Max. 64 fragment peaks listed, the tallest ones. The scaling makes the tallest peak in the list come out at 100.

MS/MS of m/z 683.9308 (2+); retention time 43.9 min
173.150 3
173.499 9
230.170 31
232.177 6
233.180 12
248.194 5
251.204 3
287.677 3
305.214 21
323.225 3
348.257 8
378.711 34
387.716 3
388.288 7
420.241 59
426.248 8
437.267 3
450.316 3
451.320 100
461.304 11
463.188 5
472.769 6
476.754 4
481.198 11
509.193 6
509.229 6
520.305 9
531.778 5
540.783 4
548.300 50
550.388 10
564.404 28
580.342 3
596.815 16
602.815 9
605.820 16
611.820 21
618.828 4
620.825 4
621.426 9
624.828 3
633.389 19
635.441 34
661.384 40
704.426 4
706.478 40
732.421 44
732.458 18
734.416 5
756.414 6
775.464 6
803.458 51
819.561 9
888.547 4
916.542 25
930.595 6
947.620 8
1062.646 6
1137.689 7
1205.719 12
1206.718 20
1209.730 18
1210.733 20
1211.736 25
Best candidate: [+304.2071]-DQIAAIK[+304.2071]
Probability correct: 99%
Modifications: a TMTpro tag on the N-terminus and a TMTpro tag on K7; Theoretical neutral mass: 1365.8477 Da; Precursor mass error: -0.5 ppm; Explained intensity: 56%; Backbone bonds with an ion: 6 of 6; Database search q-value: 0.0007; Observed mass: 1365.847 Da; Residues the ladder does not order: none
Assignments: [(451.320, "y1"), (564.404, "y2"), (635.441, "y3"), (706.478, "y4"), (819.561, "y5"), (947.620, "y6"), (420.241, "b1"), (548.300, "b2"), (661.384, "b3"), (732.421, "b4"), (803.458, "b5"), (916.542, "b6"), (930.595, "y6-NH3"), (520.305, "a2"), (633.389, "a3"), (704.426, "a4"), (775.464, "a5"), (888.547, "a6"), (305.214, "intact tag")]

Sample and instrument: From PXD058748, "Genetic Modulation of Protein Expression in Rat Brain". Taxonomy: Rattus norvegicus. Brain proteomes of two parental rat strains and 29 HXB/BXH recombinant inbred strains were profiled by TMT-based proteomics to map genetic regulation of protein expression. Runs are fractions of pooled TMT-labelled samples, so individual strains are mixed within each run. Experimental condition: material: whole brain. Digestion enzyme: trypsin. Acquisition: HCD on Orbitrap Fusion.